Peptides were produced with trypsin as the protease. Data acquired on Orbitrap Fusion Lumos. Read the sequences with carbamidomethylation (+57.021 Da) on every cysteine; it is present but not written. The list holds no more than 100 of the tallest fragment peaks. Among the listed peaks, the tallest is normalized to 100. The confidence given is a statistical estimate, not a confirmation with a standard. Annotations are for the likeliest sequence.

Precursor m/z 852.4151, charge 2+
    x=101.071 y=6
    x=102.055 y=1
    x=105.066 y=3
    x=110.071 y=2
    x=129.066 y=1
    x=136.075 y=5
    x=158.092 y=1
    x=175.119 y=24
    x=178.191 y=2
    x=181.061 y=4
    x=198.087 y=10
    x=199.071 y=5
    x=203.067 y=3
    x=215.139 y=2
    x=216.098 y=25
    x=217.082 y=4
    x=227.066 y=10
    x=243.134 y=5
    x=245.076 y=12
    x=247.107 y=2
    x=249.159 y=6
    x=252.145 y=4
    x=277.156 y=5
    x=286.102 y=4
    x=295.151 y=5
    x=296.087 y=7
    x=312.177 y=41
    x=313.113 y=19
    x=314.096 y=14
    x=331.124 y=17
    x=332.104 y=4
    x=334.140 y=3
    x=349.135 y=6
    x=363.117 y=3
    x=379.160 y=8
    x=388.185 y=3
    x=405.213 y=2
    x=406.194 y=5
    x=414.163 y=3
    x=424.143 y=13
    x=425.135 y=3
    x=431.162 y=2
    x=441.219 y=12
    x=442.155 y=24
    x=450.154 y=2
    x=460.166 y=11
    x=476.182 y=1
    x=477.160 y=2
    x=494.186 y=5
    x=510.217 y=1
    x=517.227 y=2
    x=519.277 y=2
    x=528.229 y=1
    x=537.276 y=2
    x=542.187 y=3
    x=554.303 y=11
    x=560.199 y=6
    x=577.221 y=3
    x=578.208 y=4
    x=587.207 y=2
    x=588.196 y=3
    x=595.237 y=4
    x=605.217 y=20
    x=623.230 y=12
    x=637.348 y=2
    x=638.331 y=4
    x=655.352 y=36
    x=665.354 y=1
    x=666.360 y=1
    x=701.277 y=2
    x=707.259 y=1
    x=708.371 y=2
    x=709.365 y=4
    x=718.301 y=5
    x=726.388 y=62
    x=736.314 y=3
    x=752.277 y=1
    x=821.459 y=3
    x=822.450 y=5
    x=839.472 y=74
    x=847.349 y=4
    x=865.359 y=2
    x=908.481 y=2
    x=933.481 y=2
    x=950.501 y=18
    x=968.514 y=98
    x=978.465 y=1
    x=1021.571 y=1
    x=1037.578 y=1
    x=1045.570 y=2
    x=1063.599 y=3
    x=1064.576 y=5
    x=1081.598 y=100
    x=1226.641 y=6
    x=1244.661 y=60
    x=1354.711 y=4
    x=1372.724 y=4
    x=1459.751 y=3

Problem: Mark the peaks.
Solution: 1081.598 y9, 968.514 y8, 839.472 y7, 726.388 y6, 1244.661 y10, 312.177 y2, 655.352 y5, 216.098 int SQ, 175.119 y1, 442.155 b4-H2O, 605.217 b5-H2O, 313.113 int DSQ-H2O, 950.501 y8-H2O, 331.124 int DSQ, 314.096 b3-H2O, 245.076 b2, 623.230 b5, 441.219 y3, 554.303 y4, 460.166 b4, 227.066 b2-H2O, 198.087 int SQ-H2O, 379.160 int SQY, 1226.641 y10-H2O, 101.071 Imm-Q, 249.159 int YL-CO, 406.194 int YLE, 136.075 Imm-Y, 718.301 b6-H2O, 277.156 int YL, 494.186 int DSQY, 1064.576 y9-NH3, 822.450 y7-NH3, 295.151 y2-NH3, 243.134 int LE, 1372.724 y11, 638.331 y5-NH3, 595.237 a5, 709.365 y6-NH3, 217.082 a2, 847.349 b7-H2O, 1354.711 y11-H2O, 736.314 b6, 821.459 y7-H2O, 388.185 int YLE-H2O, 1459.751 y12, 203.067 int DS, 865.359 b7, 110.071 Imm-H, 405.213 int QYL, 708.371 y6-H2O, 215.139 int TL, 537.276 y4-NH3, 519.277 int YLEL, 102.055 a1, 158.092 y1-NH3

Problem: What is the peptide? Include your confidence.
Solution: EDSQYLELATLEHR
Match confidence: very high

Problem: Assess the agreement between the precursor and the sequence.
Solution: The m/z should be 852.4154 in theory, so the error is -0.3 ppm.

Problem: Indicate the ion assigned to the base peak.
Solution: m/z 1081.598 is identified as y9, representing the last 9 residues (LELATLEHR), charge 1+.

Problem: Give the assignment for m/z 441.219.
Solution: m/z 441.219: y3, the last 3 residues (EHR), charge 1+.

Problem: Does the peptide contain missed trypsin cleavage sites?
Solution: None present.